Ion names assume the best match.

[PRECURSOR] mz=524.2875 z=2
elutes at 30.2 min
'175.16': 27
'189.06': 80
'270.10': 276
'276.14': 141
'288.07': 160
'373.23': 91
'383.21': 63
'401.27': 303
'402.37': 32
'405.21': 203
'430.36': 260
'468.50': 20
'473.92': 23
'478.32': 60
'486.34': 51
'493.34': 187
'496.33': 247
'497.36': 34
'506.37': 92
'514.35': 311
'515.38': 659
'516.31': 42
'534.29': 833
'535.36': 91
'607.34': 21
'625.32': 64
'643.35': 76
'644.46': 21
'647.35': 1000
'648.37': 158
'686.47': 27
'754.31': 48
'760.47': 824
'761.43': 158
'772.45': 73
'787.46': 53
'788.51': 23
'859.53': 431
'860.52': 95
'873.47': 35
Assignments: y1 +R (175.16), y2 +T (276.14), y3 +E (405.21), y4 +E (534.29), y5 +L (647.35), y6 +L (760.47), y7 +V (859.53), y7++ (430.36), y8++ +S (473.92), b2 +TS (189.06), b3 +V (288.07), b4 +L (401.27), b5 +L (514.35), b6 +E (643.35), b7 +E (772.45), b8 +T (873.47), b3-H2O (270.10), b4-H2O (383.21), b5-H2O (496.33), b6-H2O (625.32), a4 (373.23), a5 (486.34), prec-H2O++ (515.38), b4 M+1 (402.37), y4 M+1 (535.36), b6 M+1 (644.46), y5 M+1 (648.37), y6 M+1 (761.43), y7 M+1 (860.52)
Assignment: TSVLLEETR (prob. 0.99)
Modifications: none; Molecular formula: C44H78N12O17; Residues the ladder does not order: none

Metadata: Conditions of this sample: run type: fraction series; organism: Methanosaeta and Candidatus Velamenicoccus archaeovorus (enrichment culture); material: cells; medium: methanogenic medium with limonene as carbon source; fraction: gel slice 10. The sample was digested using trypsin. Run on LTQ Orbitrap Velos, fragmented with CID. Fragments were measured at unit resolution, so match them within 0.5 m/z.